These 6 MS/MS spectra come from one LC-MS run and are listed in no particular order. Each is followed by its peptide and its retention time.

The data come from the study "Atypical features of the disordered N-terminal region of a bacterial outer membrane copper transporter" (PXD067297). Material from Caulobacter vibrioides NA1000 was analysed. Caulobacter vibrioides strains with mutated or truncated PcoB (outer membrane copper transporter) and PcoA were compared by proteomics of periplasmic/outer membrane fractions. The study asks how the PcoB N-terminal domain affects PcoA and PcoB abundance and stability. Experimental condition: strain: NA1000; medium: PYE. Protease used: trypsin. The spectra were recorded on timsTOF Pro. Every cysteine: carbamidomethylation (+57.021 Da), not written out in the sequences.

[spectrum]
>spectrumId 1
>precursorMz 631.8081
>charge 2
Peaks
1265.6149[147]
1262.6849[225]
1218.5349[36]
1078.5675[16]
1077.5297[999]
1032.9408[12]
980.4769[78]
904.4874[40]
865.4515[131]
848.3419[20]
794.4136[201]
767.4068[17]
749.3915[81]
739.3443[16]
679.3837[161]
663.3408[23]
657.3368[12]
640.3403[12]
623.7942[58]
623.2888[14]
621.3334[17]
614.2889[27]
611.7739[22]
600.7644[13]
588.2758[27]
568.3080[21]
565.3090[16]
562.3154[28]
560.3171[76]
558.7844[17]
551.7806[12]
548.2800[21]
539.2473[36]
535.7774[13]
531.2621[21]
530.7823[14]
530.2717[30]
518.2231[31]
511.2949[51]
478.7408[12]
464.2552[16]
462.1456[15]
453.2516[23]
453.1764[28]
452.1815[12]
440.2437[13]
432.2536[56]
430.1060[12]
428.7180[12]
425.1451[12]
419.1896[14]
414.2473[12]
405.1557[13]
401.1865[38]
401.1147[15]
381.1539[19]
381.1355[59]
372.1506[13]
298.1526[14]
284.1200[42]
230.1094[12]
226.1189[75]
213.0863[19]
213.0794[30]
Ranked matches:
* ANPDAYAQAVSR, high
Marked peaks:
y10	1077.53
y7	794.41
y8	865.45
y9	980.48
y5	560.32
b4-NH3	381.14
y4	432.25
int(PDAYA)	518.22
int(PD)	213.09
precursor-NH3^2	623.29
y4-H2O	414.25
b5-NH3	452.18
tR = 21.8 min

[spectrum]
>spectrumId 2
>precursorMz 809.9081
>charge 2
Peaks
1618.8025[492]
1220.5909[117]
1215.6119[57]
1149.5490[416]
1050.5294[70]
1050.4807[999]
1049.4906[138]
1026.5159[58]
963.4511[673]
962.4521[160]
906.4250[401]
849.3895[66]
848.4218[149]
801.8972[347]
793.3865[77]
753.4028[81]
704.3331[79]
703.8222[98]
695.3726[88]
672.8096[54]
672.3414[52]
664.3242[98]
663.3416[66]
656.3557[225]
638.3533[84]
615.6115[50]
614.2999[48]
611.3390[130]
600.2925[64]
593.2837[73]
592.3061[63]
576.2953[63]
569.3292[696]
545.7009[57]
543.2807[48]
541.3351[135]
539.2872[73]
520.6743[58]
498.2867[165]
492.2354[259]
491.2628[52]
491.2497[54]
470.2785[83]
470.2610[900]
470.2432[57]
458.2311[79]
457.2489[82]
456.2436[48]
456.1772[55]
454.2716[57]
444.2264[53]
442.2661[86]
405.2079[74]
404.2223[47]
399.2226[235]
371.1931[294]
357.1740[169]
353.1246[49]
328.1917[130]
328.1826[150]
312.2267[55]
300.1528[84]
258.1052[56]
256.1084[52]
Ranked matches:
* VIDAAVSGGGQATSTQ(+0.98)R, fairly high
Marked peaks:
y11	1050.48
b5	470.26
b6	569.33
y10	963.45
precursor	1618.80
y12	1149.55
y9	906.43
int(IDAA)	371.19
y4	492.24
b4	399.22
b7	656.36
int(DAAV)	357.17
b3	328.18
a6	541.34
y13	1220.59
y6	664.32
y15^2	703.82
b8-H2O	695.37
a5	442.27
int(IDA)	300.15
b7-H2O	638.35
y3	405.21
y5	593.28
y8	849.39
b12	1026.52
int(DAA)	258.11
tR = 19.9 min

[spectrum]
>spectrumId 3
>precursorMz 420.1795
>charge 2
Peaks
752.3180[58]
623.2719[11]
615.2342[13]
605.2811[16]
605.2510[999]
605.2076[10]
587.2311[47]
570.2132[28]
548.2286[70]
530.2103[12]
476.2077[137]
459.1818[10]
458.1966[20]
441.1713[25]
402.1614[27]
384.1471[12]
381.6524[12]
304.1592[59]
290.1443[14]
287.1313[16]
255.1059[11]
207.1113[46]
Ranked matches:
* SFGEDRE, high
Marked peaks:
y5	605.25
y4	548.23
y2	304.16
y6	752.32
y5-H2O	587.23
a2	207.11
y3-NH3	402.16
int(GEDR)	458.20
y2-NH3	287.13
y4-H2O	530.21
tR = 15.0 min

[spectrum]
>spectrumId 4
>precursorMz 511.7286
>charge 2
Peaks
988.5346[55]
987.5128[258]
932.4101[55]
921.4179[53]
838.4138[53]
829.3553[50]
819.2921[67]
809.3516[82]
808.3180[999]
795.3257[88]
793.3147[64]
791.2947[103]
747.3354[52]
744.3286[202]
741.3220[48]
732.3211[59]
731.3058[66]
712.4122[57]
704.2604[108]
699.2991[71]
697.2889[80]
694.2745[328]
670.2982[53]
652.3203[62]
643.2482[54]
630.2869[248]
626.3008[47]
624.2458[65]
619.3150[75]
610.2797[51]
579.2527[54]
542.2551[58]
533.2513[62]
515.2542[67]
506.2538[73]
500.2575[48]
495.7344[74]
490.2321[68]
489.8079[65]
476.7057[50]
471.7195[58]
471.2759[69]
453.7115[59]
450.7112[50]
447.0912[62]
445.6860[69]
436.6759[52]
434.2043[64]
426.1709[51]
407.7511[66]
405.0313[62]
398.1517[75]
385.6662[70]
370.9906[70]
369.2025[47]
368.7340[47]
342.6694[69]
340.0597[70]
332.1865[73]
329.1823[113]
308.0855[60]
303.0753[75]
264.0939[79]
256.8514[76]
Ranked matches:
* TLNDM(+15.99)RQE, high
Marked peaks:
y6	808.32
y5	694.27
b3	329.18
y6-NH3	791.29
y4-CH4SO	515.25
y4	579.25
y7	921.42
b6	747.34
tR = 12.7 min

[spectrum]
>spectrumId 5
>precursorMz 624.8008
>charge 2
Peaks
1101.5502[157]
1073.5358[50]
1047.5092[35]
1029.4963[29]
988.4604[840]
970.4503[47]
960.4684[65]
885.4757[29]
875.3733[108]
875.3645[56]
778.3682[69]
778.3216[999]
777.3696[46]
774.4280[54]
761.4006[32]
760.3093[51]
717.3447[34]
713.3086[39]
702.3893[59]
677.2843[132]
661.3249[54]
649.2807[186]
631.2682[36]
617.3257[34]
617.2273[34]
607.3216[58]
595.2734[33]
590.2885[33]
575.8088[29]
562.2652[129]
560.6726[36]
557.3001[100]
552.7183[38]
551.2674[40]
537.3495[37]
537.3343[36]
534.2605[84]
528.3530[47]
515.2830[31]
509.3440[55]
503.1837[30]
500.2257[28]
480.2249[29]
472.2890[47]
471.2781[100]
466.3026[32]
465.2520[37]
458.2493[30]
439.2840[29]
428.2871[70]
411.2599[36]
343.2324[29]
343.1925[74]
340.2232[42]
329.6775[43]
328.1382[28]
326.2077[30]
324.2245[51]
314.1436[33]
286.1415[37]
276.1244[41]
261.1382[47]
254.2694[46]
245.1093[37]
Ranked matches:
* KEEDFEPLIE, high
Marked peaks:
b6	778.32
b8	988.46
b5	649.28
b9	1101.55
b7	875.37
y4	471.28
a8	960.47
int(PLI)	324.22
b6-H2O	760.31
b8-H2O	970.45
b9^2	551.27
b5-H2O	631.27
tR = 35.9 min

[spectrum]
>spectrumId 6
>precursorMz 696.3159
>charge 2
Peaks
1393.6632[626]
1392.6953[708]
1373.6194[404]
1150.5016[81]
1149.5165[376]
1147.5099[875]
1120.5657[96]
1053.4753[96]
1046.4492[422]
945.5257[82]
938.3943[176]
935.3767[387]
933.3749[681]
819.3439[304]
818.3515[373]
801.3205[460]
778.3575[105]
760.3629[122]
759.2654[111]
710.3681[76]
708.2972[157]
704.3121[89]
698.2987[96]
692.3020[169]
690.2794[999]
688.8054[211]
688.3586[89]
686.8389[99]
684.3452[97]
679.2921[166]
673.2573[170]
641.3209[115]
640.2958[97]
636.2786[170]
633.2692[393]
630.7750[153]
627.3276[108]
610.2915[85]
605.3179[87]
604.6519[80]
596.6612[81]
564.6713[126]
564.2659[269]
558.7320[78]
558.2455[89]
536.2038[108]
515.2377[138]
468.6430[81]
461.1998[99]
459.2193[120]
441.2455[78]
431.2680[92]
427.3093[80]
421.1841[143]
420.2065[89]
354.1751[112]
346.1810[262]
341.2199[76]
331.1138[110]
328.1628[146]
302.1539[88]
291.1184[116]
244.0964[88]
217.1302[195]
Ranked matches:
* IMTLDQGPDMDR, high
Marked peaks:
y6	690.28
y10	1147.51
y8	933.37
y7-NH3	801.32
y9	1046.45
y5	633.27
y7	818.35
b3	346.18
y6-NH3	673.26
y11-H2O^2	630.78
b3-H2O	328.16
y3	421.18
y4	536.20
b6-H2O	684.35
b4-H2O	441.25
tR = 28.3 min